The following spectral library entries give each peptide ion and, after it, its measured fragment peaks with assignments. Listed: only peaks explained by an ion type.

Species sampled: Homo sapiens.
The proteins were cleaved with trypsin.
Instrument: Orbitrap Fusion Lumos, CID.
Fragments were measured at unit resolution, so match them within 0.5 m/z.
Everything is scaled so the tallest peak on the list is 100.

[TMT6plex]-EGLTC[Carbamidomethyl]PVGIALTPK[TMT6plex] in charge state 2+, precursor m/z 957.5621
359.2 -- 6 (b1)
376.3 -- 13 (y1)
416.2 -- 7 (b2)
473.3 -- 100 (y2)
501.3 -- 8 (a3)
529.4 -- 16 (b3)
574.4 -- 27 (y3)
630.3 -- 21 (b4)
687.5 -- 15 (y4)
758.5 -- 41 (y5)
762.4 -- 15 (a5)
772.3 -- 8 (b5-H2O)
790.4 -- 50 (b5)
871.6 -- 8 (y6)
928.6 -- 30 (y7)
948.6 -- 19 (parent-H2O++)
986.5 -- 29 (b7)
1043.5 -- 24 (b8)
1124.7 -- 55 (y9)
1128.7 -- 8 (a9)
1156.6 -- 50 (b9)
1227.6 -- 34 (b10)
1284.7 -- 20 (y10)
1340.7 -- 46 (b11)
1385.8 -- 19 (y11)
1423.7 -- 15 (b12-H2O)
1441.8 -- 86 (b12)
1442.8 -- 9 (b12 iso1)
1555.8 -- 13 (y13)
Confidence: 0.99

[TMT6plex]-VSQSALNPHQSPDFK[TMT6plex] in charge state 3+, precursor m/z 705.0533
363.2 -- 8 (y7+++)
523.4 -- 40 (y2)
544.4 -- 16 (b3)
573.8 -- 17 (b9-NH3++ or b9-H2O++)
582.4 -- 38 (b9++)
584.0 -- 20 (y8-H2O++)
592.9 -- 52 (y8++)
631.4 -- 9 (b4)
638.4 -- 7 (y3)
646.5 -- 100 (b10++)
674.5 -- 7 (a5)
681.1 -- 28 (b11-H2O++)
690.0 -- 82 (b11++)
699.2 -- 11 (parent-H2O+++)
735.4 -- 84 (y4)
736.4 -- 11 (y4 iso1)
796.1 -- 27 (b13++)
815.5 -- 22 (b6)
822.5 -- 84 (y5)
823.4 -- 13 (y5 iso1)
893.0 -- 7 (y14++)
929.6 -- 98 (b7)
930.5 -- 21 (b7 iso1)
932.5 -- 8 (y6-H2O)
933.5 -- 19 (y6-NH3)
950.6 -- 33 (y6)
1087.6 -- 8 (y7)
Confidence: 0.99